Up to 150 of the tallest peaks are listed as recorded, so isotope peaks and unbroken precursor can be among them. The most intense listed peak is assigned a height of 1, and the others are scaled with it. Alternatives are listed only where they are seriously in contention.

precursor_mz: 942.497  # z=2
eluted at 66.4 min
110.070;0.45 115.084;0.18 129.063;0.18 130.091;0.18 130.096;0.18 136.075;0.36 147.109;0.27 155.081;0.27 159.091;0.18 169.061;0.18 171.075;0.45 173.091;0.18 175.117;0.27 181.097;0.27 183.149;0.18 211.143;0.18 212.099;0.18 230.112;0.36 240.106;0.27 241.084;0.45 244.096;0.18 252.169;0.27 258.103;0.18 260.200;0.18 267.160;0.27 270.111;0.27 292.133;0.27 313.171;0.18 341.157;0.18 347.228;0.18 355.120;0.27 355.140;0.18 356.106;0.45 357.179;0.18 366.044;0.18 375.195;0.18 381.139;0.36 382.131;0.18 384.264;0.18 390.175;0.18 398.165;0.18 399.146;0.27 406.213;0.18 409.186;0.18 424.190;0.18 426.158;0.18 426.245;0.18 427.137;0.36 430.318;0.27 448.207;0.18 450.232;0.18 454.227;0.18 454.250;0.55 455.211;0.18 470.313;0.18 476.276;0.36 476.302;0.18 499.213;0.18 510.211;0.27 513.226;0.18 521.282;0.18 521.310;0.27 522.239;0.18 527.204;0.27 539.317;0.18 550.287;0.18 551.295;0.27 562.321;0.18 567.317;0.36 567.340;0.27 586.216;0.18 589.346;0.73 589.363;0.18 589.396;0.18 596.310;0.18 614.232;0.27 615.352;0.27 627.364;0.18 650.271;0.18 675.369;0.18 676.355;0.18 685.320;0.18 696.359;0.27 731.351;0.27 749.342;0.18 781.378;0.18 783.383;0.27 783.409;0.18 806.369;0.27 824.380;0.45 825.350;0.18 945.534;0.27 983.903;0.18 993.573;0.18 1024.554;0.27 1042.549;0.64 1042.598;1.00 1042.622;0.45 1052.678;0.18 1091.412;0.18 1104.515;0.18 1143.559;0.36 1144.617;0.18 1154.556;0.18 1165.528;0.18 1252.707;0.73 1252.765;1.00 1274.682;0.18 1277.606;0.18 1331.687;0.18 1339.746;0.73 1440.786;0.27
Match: QEDATSPLPGWIIESLK [very strong]
Mods: none
Molecular formula: C85H134N20O28
Calculated monoisotopic mass: 1882.9676 Da
Explained intensity: 28%
Bond coverage: 10 of 16
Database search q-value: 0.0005
Neutral mass: 1882.979 Da
What each peak is: 159.09 imm. W; 230.11 a2; 241.08 b2-17; 258.10 b2; 260.20 y2; 341.16 PGW internal; 347.23 y3; 355.12 b3-18; 356.11 b3-17; 426.16 b4-18; 427.14 b4-17; 476.28 y4; 527.20 b5-18; 551.30 PLPGW internal; 589.36 y5; 614.23 b6-18; 824.38 b8-18; 825.35 b8-17; 945.53 y8; 1042.60 y9; 1165.53 b11-17; 1252.71 y11; 1277.61 b12-18; 1339.75 y12; 1440.79 y13

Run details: The origin of the sample is Cannabis sativa. Sample details: material: hypocotyl; treatment: cadmium + silicon. Proteolysis: trypsin. Mass spectrometer: TripleTOF 6600. Fragmentation method: CID.